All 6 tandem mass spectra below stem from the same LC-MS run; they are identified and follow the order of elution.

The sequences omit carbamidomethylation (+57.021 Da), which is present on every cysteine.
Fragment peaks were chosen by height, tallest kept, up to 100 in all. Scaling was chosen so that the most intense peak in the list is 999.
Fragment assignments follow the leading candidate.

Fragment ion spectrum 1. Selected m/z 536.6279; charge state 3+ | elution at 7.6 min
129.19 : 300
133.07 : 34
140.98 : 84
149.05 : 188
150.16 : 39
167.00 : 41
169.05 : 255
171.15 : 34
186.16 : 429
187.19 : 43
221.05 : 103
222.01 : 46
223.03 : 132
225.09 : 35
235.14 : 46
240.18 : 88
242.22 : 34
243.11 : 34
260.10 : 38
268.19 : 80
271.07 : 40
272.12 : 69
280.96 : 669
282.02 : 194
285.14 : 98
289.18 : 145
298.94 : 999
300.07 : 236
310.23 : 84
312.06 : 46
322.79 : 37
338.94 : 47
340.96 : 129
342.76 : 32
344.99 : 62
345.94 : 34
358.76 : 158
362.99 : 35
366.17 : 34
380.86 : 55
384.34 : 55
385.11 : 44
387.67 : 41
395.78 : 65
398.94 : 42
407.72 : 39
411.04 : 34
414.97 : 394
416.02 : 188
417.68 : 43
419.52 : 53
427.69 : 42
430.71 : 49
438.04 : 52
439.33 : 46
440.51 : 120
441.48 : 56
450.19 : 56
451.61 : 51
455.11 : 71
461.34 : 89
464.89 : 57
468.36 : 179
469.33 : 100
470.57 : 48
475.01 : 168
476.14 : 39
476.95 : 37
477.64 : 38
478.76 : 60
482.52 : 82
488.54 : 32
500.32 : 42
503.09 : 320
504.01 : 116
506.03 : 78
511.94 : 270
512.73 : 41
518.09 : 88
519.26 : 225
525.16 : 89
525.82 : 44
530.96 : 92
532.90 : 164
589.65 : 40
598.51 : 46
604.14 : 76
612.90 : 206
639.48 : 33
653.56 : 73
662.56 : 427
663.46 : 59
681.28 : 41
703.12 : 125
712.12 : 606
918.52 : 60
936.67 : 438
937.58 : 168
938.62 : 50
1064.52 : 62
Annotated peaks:
468.36: y4
298.94: y5++ +K
280.96: y8+++ +GSV
936.67: y9 +P
532.90: y10++ +K
612.90: y11++ +C
662.56: y12++ +V
712.12: y13++ +V
475.01: y13+++
518.09: y14+++ +Q
186.16: b2 +GQ
285.14: b3 +V
384.34: b4 +V
129.19: y1-H2O
703.12: y13-H2O++
169.05: b2-NH3
268.19: b3-NH3
530.96: p-H2O+++
937.58: y9 iso1
ID: GQVVCKPGSVKPHSK
Confidence: 0.99

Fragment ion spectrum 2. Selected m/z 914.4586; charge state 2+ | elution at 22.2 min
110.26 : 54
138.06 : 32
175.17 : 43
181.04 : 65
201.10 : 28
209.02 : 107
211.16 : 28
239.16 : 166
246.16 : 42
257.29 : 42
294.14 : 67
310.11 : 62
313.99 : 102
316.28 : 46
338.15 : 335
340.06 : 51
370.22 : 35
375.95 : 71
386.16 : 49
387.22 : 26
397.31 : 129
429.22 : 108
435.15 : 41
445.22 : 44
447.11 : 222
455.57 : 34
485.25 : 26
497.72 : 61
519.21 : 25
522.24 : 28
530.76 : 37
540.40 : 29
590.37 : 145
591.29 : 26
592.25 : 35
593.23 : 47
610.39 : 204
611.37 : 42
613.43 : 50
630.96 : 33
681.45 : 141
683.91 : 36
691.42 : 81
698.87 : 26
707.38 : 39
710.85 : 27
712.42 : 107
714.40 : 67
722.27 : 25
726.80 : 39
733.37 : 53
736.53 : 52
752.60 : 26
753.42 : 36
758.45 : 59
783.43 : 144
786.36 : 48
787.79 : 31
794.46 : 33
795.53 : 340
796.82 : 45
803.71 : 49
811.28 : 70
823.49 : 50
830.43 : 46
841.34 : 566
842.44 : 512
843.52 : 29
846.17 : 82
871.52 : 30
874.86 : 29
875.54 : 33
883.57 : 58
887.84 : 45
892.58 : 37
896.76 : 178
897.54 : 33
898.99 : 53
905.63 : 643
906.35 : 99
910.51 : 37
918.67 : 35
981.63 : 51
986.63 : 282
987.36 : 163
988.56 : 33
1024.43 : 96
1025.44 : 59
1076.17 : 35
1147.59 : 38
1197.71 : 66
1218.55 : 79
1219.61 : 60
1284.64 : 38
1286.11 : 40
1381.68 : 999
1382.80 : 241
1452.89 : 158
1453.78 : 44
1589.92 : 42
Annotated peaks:
175.17: y1 +R
610.39: y5
681.45: y6 +A
752.60: y7 +A
823.49: y8 +A
910.51: y9 +S
981.63: y10 +A
1197.71: y12 +TD
1284.64: y13 +S
1381.68: y14 +P
691.42: y14++
1452.89: y15 +A
1589.92: y16 +H
795.53: y16++
846.17: y17++ +T
239.16: b2 +HT
447.11: b4 +HA
1147.59: b12
1218.55: b13 +A
892.58: y9-H2O
590.37: y12-H2O++
429.22: b4-H2O
613.43: b6-H2O
714.40: b7-H2O
987.36: b10-H2O
211.16: a2
905.63: p-H2O++
906.35: p-NH3++
611.37: y5 iso1
988.56: b10-H2O iso1
1219.61: b13 iso1
1382.80: y14 iso1
1453.78: y15 iso1
ID: HTHAPSTDASAAAPPLQR
Confidence: 0.99

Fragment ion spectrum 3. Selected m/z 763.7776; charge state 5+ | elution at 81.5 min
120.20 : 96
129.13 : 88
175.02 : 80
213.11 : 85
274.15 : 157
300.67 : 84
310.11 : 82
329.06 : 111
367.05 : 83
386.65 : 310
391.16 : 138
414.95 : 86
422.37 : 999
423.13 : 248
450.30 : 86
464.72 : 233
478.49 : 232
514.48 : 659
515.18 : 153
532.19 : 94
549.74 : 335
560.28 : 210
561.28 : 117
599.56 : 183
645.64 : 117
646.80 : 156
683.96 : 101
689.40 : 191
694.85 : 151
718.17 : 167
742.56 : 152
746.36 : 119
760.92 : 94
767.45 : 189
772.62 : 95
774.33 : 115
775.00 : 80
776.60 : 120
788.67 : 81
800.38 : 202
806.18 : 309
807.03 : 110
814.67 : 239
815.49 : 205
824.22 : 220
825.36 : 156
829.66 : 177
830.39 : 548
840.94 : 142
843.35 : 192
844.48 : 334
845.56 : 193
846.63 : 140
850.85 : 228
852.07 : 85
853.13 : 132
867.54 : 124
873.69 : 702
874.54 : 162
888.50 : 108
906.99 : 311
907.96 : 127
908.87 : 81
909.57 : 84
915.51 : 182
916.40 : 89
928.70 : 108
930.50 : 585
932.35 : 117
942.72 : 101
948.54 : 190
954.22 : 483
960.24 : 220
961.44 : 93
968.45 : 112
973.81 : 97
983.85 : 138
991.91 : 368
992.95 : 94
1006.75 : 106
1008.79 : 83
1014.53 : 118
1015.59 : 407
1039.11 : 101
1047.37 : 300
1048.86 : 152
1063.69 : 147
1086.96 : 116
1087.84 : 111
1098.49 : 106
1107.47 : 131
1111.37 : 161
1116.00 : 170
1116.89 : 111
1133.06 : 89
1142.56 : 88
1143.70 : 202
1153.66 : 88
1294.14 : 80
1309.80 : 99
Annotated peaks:
175.02: y1 +R
274.15: y2 +V
844.48: y7
915.51: y8 +A
1014.53: y9 +V
1142.56: y10 +Q
1047.37: y20++
806.18: y23+++ +ADH
1309.80: y25++ +MA
873.69: y25+++
930.50: y27+++ +AV
954.22: y28+++ +A
991.91: y29+++ +I
1015.59: y30+++ +A
310.11: b3 +DGH
560.28: b5 +LH
386.65: b7++ +PD
843.35: b8 +A
422.37: b8++
514.48: b10++ +IA
1098.49: b11 +A
549.74: b11++
599.56: b12++ +V
120.20: imm(F)
845.56: y7 iso1
916.40: y8 iso1
ID: DGHLHPDAIAAVMAADHGDAFGVLGPHQVAPGTWEVR
Confidence: 0.99
From protein: 1,4-alpha-glucan branching enzyme GlgB (glgB, A0A1S1PA53)

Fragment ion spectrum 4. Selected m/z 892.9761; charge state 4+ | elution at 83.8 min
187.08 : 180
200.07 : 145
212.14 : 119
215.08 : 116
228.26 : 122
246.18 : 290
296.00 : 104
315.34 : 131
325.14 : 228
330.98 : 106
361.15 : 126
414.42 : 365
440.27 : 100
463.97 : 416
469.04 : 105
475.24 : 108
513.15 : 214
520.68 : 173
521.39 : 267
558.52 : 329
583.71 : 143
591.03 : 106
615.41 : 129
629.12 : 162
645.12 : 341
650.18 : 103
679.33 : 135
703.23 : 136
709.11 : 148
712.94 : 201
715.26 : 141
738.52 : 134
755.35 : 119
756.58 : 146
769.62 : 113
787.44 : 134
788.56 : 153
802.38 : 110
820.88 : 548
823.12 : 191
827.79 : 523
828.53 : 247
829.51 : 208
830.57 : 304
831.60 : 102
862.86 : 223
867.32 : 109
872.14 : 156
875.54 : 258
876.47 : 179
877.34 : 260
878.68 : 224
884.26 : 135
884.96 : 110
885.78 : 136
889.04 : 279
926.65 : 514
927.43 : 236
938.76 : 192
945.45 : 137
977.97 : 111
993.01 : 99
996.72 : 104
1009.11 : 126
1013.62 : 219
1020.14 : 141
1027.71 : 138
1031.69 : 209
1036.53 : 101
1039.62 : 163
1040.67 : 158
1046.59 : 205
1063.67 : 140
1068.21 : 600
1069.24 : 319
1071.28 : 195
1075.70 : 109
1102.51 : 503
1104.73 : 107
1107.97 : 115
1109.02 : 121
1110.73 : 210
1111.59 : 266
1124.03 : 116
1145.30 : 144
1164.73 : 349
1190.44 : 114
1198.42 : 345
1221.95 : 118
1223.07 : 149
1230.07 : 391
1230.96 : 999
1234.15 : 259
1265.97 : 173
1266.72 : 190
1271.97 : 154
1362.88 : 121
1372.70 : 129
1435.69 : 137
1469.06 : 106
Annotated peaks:
246.18: y2 +AR
361.15: y3 +D
475.24: y4 +N
788.56: y7 +VTI
1068.21: y18++
1230.07: y21++ +PNL
820.88: y21+++
1265.97: y22++ +A
756.58: b7
827.79: b8 +A
414.42: b8++
926.65: b9 +V
463.97: b9++
1039.62: b10 +I
520.68: b10++
1110.73: b11 +A
228.26: y2-H2O
1013.62: y9-NH3
738.52: b7-H2O
ID: HGFTSLLAVIAPNLPCKPNTLM(+15.99)FNKVTINDAR
Confidence: 0.90
From protein: 5,6,7,8-tetrahydromethanopterin hydro-lyase (Mchl_2169, B7KXE2)

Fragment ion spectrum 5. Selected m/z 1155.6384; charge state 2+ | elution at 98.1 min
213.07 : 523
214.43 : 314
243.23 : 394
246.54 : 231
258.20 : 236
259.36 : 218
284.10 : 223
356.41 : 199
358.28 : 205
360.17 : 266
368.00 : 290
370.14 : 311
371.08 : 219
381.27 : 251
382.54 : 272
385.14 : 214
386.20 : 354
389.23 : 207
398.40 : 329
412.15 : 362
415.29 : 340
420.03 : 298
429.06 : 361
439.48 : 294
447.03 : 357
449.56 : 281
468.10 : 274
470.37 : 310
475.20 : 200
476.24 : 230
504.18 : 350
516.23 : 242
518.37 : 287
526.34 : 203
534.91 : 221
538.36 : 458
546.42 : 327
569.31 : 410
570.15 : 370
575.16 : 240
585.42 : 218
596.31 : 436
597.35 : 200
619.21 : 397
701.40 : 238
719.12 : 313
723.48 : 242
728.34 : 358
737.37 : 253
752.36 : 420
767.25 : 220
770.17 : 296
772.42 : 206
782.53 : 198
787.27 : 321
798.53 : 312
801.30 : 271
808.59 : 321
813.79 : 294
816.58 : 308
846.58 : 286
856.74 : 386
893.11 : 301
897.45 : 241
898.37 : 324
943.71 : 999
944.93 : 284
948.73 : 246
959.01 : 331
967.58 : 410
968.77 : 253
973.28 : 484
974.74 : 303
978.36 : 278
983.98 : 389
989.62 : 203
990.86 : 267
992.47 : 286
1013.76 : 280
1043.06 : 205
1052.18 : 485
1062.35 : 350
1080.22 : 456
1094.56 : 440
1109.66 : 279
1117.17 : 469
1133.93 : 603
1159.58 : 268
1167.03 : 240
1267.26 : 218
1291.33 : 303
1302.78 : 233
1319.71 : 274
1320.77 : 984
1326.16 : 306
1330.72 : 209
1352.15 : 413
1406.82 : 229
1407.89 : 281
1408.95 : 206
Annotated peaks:
476.24: y4
752.36: y6 +IY
967.58: y9 +GAS
1109.66: y11 +AA
1319.71: y13 +PI
1406.82: y14 +S
213.07: b2 +VL
546.42: b5 +SVF
381.27: b4-H2O
518.37: a5
968.77: y9 iso1
ID: VLSVFSTVASPIAAGASIYTVTR
Confidence: 0.90

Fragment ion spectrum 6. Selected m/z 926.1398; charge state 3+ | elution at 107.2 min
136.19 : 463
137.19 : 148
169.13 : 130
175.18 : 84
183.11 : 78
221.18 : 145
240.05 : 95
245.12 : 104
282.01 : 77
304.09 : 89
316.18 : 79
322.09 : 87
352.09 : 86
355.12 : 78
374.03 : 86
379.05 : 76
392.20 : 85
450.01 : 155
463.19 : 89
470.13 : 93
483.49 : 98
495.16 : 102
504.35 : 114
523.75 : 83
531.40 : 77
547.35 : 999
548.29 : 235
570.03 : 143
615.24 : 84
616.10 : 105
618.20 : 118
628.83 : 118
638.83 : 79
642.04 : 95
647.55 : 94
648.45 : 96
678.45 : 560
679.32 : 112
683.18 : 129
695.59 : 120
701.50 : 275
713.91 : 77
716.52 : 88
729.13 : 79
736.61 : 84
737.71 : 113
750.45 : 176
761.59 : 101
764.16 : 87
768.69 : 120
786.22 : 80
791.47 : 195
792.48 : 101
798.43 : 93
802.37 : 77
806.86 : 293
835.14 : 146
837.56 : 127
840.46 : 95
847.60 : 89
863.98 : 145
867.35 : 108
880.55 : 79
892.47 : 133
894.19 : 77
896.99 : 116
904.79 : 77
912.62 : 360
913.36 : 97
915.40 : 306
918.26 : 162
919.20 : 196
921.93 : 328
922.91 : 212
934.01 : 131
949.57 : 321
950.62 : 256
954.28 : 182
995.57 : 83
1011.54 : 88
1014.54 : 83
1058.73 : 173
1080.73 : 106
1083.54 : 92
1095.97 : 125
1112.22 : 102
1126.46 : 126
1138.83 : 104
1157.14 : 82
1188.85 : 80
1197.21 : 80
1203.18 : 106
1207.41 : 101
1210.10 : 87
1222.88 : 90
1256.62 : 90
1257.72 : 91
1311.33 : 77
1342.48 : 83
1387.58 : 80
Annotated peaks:
175.18: y1 +R
322.09: y2 +F
547.35: y5 +PAG
678.45: y6 +M
791.47: y7 +L
892.47: y8 +T
949.57: y9 +G
1256.62: y12 +GSY
628.83: y12++
798.43: b9
642.04: b13-H2O++
701.50: b8 or y13-H2O++
136.19: imm(Y)
548.29: y5 iso1
679.32: y6 iso1
792.48: y7 iso1
ID: GLSLDGSAPLLLYGYGSYGTLMPAGFR
Confidence: 0.99
From protein: Peptidase S9, prolyl oligopeptidase (TK0001_6017, A0A2N9AZ34)

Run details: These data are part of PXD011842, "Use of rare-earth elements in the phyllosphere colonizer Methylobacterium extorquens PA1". Organism: Methylorubrum extorquens PA1. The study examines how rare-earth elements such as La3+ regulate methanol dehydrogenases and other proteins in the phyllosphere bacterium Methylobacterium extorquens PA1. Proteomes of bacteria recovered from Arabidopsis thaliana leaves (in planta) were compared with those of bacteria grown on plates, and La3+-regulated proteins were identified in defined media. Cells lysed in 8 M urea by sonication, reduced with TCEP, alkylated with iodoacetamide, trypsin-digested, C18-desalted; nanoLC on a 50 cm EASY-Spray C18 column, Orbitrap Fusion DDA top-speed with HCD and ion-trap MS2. Digestion of the proteins employed trypsin. Peptides were fragmented with HCD and the spectra were recorded on Orbitrap Fusion. Low-resolution MS/MS; allow 0.5 m/z on fragment masses.